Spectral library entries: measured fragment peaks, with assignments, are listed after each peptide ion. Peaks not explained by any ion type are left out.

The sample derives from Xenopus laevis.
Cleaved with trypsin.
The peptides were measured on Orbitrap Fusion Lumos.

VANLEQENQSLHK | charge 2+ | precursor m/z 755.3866
129.102/47 <y1-18>; 143.117/24 <a2>; 147.112/35 <y1>; 171.113/36 <b2>; 284.172/40 <y2>; 285.156/100 <b3>;
966.455/36 <y8-17>; 983.491/54 <y8>
Estimated probability: 99%